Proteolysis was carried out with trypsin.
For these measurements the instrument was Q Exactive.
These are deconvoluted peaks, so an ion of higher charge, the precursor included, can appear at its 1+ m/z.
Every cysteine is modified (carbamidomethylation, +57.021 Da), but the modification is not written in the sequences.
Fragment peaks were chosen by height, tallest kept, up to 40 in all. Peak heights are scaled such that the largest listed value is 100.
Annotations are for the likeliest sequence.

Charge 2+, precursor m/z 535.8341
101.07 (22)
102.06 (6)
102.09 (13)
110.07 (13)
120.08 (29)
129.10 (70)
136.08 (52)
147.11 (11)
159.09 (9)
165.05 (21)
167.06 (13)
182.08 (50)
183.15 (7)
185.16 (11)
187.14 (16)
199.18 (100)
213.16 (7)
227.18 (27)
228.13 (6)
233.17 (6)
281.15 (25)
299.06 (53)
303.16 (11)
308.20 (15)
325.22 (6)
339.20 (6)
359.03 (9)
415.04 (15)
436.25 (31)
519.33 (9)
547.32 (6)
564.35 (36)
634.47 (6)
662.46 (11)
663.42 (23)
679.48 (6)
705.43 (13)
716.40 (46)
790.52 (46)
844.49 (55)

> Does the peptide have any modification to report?
The answer is no.

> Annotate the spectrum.
imm(Q): 101.07
imm(Y): 136.08
y1: 182.08
a2: 199.18
b2: 227.18
int QV: 228.13
y2: 281.15
int PPI: 308.20
int PIQ: 339.20
int PPIQ: 436.25
a6: 634.47
b6: 662.46
y6: 716.40
b7: 790.52
y7: 844.49

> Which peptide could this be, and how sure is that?
LIKPPIQVY
Conf.: confident

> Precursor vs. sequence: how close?
Compared with the calculated m/z (535.8341), the error amounts to +0.1 ppm.